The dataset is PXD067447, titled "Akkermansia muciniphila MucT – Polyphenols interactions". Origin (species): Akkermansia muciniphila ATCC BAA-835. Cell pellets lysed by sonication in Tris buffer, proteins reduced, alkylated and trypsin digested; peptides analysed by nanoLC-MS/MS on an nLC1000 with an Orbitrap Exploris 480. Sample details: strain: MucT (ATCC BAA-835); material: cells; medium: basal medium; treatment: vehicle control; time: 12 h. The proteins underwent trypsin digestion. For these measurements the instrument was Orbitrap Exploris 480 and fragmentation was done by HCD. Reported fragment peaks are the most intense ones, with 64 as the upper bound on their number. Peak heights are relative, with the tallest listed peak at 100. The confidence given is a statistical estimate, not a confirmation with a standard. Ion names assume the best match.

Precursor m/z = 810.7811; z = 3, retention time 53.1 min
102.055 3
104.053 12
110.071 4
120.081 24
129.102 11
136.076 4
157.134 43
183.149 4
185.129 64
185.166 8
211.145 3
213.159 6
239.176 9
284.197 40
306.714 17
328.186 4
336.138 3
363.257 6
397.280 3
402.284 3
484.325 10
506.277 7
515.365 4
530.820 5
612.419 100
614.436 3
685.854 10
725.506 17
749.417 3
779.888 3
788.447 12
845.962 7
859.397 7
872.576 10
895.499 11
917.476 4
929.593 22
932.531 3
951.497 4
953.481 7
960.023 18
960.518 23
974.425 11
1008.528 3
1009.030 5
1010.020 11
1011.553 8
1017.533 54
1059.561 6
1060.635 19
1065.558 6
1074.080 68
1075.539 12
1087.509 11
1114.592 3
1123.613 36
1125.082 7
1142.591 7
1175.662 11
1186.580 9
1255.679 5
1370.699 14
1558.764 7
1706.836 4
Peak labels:
402.28,y3
515.37,y4
612.42,y5
306.71,y5++
725.51,y6
363.26,y6++
872.58,y7
929.59,y8
1060.64,y9
530.82,y9++
1175.66,y10
788.45,y13++
845.96,y14++
895.50,y15++
960.02,y16++
1017.53,y17++
1074.08,y18++
1123.61,y19++
185.13,b2
284.20,b3
397.28,b4
1011.55,b9
506.28,b9++
1142.59,b10
1255.68,b11
1370.70,b12
685.85,b12++
1558.76,b14
779.89,b14++
129.10,y1-H2O
951.50,y16-NH3++
1008.53,y17-H2O++
1009.03,y17-NH3++
1065.56,y18-NH3++
1114.59,y19-H2O++
157.13,a2
183.15,LP-CO internal
185.17,LV-CO internal
211.15,LP internal
213.16,LV internal
328.19,VLD internal
336.14,MGF internal
102.06,immonium E
104.05,immonium M
120.08,immonium F
960.52,y16++ isotope
Sequence: ALVLDEVDRMLDMGFLPIVRK
P(correct): 0.99
Chemical formula: C109H184N28O30S2
Explained intensity: 86%
Cleavages seen: 17 of 20
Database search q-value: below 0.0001
Taxon: Akkermansia muciniphila
Order not shown by the fragments: A1-L2, V19-K21